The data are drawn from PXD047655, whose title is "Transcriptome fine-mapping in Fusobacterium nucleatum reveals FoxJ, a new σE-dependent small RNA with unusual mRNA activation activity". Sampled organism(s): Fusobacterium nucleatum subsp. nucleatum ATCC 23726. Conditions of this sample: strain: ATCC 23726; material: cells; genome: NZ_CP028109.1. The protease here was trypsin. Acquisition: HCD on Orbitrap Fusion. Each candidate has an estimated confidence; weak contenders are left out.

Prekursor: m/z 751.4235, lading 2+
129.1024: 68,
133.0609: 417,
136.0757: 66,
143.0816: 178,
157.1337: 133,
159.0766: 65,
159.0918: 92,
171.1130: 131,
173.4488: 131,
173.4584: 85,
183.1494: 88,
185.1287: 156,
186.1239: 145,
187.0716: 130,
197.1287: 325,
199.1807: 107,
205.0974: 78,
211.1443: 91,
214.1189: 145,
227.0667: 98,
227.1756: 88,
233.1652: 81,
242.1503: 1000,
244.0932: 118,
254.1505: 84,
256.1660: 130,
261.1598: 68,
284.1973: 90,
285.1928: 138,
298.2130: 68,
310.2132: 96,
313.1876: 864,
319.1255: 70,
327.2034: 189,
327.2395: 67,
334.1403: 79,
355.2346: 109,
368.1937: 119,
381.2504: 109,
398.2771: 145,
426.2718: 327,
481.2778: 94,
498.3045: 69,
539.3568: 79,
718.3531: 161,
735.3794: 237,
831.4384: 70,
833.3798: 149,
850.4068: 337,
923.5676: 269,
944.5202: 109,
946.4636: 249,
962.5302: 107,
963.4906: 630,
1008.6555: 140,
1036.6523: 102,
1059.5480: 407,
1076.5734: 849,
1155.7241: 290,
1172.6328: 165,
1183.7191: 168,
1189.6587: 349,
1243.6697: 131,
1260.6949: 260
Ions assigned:
133.0609	y1 +N
319.1255	y3 +GE
735.3794	y6 +RLF
850.4068	y7 +D
963.4906	y8 +L
1076.5734	y9 +I
1189.6587	y10 +I
1260.6949	y11 +A
143.0816	b2 +AA
242.1503	b3 +V
313.1876	b4 +A
426.2718	b5 +I
539.3568	b6 +I
923.5676	b9 +LDR
1036.6523	b10 +L
1183.7191	b11 +F
244.0932	y2-H2O
718.3531	y6-NH3
833.3798	y7-NH3
946.4636	y8-NH3
1059.5480	y9-NH3
1172.6328	y10-NH3
1243.6697	y11-NH3
285.1928	a4
398.2771	a5
1008.6555	a10
1155.7241	a11
157.1337	int. AI-CO
159.0766	int. GE-CO
171.1130	int. AV
185.1287	int. AI
187.0716	int. GE
199.1807	int. II-CO
205.0974	int. FG
227.1756	int. II
233.1652	int. LF-CO
261.1598	int. LF
284.1973	int. VAI
298.2130	int. AII
334.1403	int. FGE
355.2346	int. AVAI
498.3045	int. ILDR
Best candidate: AAVAIILDRLFGEN (confident)
Modifications: none
Molecular formula: C68H112N18O20
Monoisotopic mass: 1500.8300 Da
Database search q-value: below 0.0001
Protein match: tRNA (guanine-N(1)-)-methyltransferase C-terminal domain-containing protein (HMPREF0397_2116, D5RFY1)
Residues whose order the peaks leave open: G12-E13